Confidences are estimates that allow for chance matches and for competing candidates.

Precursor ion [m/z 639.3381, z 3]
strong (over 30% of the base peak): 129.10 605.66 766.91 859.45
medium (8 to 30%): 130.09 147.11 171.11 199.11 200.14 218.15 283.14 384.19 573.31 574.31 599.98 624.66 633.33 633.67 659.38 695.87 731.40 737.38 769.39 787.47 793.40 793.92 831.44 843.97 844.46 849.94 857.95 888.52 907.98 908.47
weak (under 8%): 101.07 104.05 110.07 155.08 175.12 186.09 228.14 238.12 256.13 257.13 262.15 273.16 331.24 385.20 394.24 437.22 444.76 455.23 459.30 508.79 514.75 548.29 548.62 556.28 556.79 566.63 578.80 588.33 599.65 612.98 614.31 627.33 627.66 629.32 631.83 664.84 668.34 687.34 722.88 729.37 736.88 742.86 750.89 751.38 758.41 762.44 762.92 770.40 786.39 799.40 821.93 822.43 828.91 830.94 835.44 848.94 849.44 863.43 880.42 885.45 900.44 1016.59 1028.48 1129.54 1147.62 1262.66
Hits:
#1 TPGQAAKDMQTKAEQLAK 99%
Theoretical neutral mass: 1914.9833 Da
Error: +4.8 ppm
Bond coverage: 17 of 17
From protein: Bacterial extracellular solute-binding protein (DEACI_0577, A0A8S0XBP5)
Position in protein: 402-419
Organism: Acididesulfobacillus acetoxydans
Measured neutral mass: 1914.992 Da
Order taken from the database: none
Fragment assignments: 147.11 y1, 218.15 y2, 331.24 y3, 459.30 y4, 588.33 y5, 659.38 y6, 787.47 y7, 394.24 y7²⁺, 888.52 y8, 444.76 y8²⁺, 1016.59 y9, 508.79 y9²⁺, 1147.62 y10, 574.31 y10²⁺, 1262.66 y11, 631.83 y11²⁺, 695.87 y12²⁺, 731.40 y13²⁺, 766.91 y14²⁺, 830.94 y15²⁺, 859.45 y16²⁺, 573.31 y16³⁺, 907.98 y17²⁺, 605.66 y17³⁺, 199.11 b2, 256.13 b3, 384.19 b4, 455.23 b5, 769.39 b8, 385.20 b8²⁺, 900.44 b9, 1028.48 b10, 514.75 b10²⁺, 1129.54 b11, 629.32 b12²⁺, 664.84 b13²⁺, 793.40 b15²⁺, 849.94 b16²⁺, 885.45 b17²⁺, 129.10 y1-H2O, 130.09 y1-NH3, 200.14 y2-H2O, 722.88 y13-NH3²⁺, 758.41 y14-NH3²⁺, 821.93 y15-H2O²⁺, 822.43 y15-NH3²⁺, 238.12 b3-H2O, 437.22 b5-H2O, 751.38 b8-H2O, 171.11 a2, 228.14 a3, 633.33 p-H2O³⁺, 633.67 p-NH3³⁺, 155.08 internal PG, 186.09 internal GQ, 257.13 internal GQA, 283.14 internal PGQ, 101.07 imm. Q, 104.05 imm. M

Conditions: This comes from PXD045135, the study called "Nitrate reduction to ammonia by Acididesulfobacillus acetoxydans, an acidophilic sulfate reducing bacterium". In terms of species, the sample is from Acididesulfobacillus acetoxydans. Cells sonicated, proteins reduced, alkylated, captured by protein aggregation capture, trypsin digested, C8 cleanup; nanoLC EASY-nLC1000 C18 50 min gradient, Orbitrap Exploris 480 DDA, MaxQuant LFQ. Sample details: strain: DSM 29876; material: cells; medium: anoxic basal medium with glycerol and yeast extract; time: mid-exponential phase; treatment: sulfate as electron acceptor (20 mM sulfate). Protease: trypsin. Instrument used: Orbitrap Exploris 480. Fragmentation used: HCD.